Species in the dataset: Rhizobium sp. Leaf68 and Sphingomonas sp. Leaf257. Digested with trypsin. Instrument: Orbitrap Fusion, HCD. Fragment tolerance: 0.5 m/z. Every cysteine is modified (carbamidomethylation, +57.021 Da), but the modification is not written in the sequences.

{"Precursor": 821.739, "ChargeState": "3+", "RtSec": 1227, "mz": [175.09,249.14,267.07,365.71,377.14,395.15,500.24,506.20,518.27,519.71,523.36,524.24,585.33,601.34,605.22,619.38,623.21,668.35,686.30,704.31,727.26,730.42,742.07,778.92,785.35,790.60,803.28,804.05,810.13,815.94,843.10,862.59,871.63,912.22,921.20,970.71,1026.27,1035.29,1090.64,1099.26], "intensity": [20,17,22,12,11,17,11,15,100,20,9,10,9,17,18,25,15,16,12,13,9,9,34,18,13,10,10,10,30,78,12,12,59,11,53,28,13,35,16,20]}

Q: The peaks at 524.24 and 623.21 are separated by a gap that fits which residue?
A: Observed difference: 98.97. Matching residue: valine (V). Residue mass: 99.07.

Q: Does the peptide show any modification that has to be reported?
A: No.

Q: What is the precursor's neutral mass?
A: Subtract 1.00728 from the m/z and multiply the result by 3: 2462.195 Da.

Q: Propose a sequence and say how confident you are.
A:
- EHQEVVGSDGSHVGTVDKVRGDR | 99%

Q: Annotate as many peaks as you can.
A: 175.09 = y(1) | 249.14 = b(2)-H2O | 267.07 = b(2) | 365.71 = y(6)(2+) | 377.14 = b(3)-H2O | 395.15 = b(3) | 506.20 = b(4)-H2O | 519.71 = b(10)(2+) | 523.36 = y(9)(2+) | 524.24 = b(4) | 585.33 = y(5)-NH3 | 601.34 = y(11)(2+) | 605.22 = b(5)-H2O | 623.21 = b(5) | 704.31 = b(6)-H2O or y(13)-H2O(2+) | 730.42 = y(6) | 742.07 = y(14)(2+) | 778.92 = y(22)(3+) | 790.60 = y(15)-H2O(2+) | 810.13 = b(16)(2+) | 815.94 = precursor-H2O(3+) | 843.10 = y(16)(2+) | 862.59 = y(17)-H2O(2+) | 871.63 = y(17)(2+) | 921.20 = y(18)(2+) | 970.71 = y(19)(2+) | 1035.29 = y(20)(2+) | 1099.26 = y(21)(2+)